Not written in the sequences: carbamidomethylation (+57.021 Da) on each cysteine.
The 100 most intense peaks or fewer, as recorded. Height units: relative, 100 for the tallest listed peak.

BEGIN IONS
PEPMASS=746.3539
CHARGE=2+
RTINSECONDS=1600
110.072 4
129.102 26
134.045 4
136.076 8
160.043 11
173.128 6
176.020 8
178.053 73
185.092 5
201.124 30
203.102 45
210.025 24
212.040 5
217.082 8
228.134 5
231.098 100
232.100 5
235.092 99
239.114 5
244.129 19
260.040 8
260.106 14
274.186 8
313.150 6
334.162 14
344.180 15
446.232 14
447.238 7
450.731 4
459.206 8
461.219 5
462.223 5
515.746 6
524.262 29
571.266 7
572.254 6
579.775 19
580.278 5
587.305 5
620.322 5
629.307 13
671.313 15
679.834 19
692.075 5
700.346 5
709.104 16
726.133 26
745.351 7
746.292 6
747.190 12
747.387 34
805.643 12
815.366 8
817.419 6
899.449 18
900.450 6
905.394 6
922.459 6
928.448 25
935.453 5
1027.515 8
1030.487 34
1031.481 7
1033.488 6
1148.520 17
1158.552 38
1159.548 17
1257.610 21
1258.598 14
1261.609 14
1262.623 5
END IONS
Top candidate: TEIDKPSQMQVTD
Chance of being right: 0.99
PTMs: none
Monoisotopic mass: 1490.6923 Da
Share of listed intensity explained: 59%
Bonds covered: 9 of 12
Protein match: Fibronectin (FN1, P02751)
Residues: 1631-1643
Neutral mass: 1490.693 Da
Order not fixed by the main ion series: T1-E2, P6-Q8
Explained peaks: 231.098 b2, 235.092 y2, 203.102 a2, 1158.552 b10, 1030.487 b9, 201.124 int. VT, 1257.610 b11, 679.834 b12++, 244.129 int. DK, 579.775 b10++, 899.449 b8, 1159.548 b10 M+1, 1148.520 y10, 344.180 b3, 671.313 b12-NH3++, 260.106 int. QM, 1261.609 y11, 334.162 y3, 629.307 b11++, 459.206 b4, 217.082 y2-H2O, 1031.481 b9 M+1, 571.266 b10-NH3++, 905.394 y8, 1033.488 y9, 173.128 int. VT-CO, 313.150 int. PSQ, 515.746 b9++, 900.450 b8 M+1, 1262.623 y11 M+1, 185.092 int. PS, 580.278 b10++ M+1, 232.100 b2 M+1, 228.134 int. QV, 587.305 b5, 134.045 y1

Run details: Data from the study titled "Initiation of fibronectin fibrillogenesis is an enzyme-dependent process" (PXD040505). The sample is from Homo sapiens. Protease used: trypsin. For these spectra the fragmentation method was HCD.